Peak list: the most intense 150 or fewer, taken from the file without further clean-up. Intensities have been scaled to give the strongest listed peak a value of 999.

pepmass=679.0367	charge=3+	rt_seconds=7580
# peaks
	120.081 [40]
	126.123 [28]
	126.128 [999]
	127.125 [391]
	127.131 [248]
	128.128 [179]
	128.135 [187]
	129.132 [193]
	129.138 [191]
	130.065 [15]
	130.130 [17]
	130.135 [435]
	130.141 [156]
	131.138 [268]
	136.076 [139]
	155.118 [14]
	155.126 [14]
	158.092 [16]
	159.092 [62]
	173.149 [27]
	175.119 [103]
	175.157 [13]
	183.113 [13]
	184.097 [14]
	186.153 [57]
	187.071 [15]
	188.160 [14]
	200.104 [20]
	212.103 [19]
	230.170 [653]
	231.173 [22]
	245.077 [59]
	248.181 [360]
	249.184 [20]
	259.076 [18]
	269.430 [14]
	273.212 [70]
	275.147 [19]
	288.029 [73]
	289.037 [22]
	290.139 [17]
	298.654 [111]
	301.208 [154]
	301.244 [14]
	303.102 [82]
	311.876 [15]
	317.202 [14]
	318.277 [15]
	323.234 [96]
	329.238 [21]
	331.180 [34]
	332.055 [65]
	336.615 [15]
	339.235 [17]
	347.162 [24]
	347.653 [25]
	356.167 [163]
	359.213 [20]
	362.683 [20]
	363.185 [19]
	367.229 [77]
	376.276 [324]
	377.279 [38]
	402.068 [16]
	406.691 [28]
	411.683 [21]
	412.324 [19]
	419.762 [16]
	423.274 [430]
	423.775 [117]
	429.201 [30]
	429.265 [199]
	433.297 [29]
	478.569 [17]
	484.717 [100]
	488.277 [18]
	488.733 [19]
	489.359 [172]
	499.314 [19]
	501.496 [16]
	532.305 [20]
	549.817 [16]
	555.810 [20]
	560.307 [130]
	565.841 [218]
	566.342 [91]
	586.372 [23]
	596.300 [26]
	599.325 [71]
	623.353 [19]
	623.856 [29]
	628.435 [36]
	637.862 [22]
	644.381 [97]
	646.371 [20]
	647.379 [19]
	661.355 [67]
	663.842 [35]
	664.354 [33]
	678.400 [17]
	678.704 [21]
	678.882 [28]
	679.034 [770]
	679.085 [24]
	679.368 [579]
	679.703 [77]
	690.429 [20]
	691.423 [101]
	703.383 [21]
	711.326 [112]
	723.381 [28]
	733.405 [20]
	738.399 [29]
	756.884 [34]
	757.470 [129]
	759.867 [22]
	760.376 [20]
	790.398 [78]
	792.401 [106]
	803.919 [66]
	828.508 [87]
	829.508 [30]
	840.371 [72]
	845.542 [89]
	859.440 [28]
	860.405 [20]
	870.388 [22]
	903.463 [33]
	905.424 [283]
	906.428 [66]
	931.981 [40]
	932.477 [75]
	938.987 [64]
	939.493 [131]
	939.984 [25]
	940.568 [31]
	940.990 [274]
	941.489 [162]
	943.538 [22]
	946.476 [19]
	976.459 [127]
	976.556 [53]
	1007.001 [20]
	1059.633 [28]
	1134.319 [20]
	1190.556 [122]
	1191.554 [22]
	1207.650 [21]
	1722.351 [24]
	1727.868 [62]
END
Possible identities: {"(+229.16)-AQMTEDAVDAERLK(+229.16)": "99%"}
Modified residues: a TMT 6/10/11-plex tag on the N-terminus and a TMT 6/10/11-plex tag on K14
Error: +3.0 ppm
Bond coverage: 11 of 13
From protein: Complement C3 (C3, P01024)
Protein positions: 988-1001
Protein's organism: Homo sapiens
Specificity: one end was not made by the enzyme
Fragment ions: reporter ion (126.128) | p 3+ (679.034) | tag ion (230.170) | p 3+ iso1 (679.368) | reporter ion (130.135) | y5 2+ (423.274) | reporter ion (127.125) | y1 (376.276) | b6 (905.424) | reporter ion (131.138) | reporter ion (127.131) | y8 2+ (565.841) | b2 (429.265) | reporter ion (129.132) | reporter ion (129.138) | reporter ion (128.135) | reporter ion (128.128) | y2 (489.359) | reporter ion (130.141) | b1 (301.208) | b3 (560.307) | y4-NH3 (757.470) | b7 (976.459) | b9 (1190.556) | y5 2+ iso1 (423.775) | y3 2+ (323.234) | y8 2+ iso1 (566.342) | y5 (845.542) | y5-NH3 (828.508) | b5 (790.398) | p 3+ iso2 (679.703) | a1 (273.212) | b4 (661.355) | y12 2+ (803.919) | b6 iso1 (906.428) | int ED (245.077) | y1 iso1 (377.279) | y3-NH3 (628.435) | y5-NH3 iso1 (829.508) | y11 2+ (738.399) | y9 2+ iso1 (623.856) | reporter ion (126.123) | y13-NH3 2+ (859.440) | y7 (1059.633) | b9 iso1 (1191.554) | tag ion iso1 (231.173) | y6-NH3 (943.538) | y9 2+ (623.353) | reporter ion (130.130) | int DA (187.071)

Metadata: Sample from Homo sapiens. Recorded for this sample: material: lung tissue; clinical group: never-smoker lung adenocarcinoma without EGFR or ALK alteration; extract: tryptic peptides, high-pH reversed-phase fraction, global proteome; fraction: 24. The protease used was trypsin. Instrument: Q Exactive (fragmentation by HCD).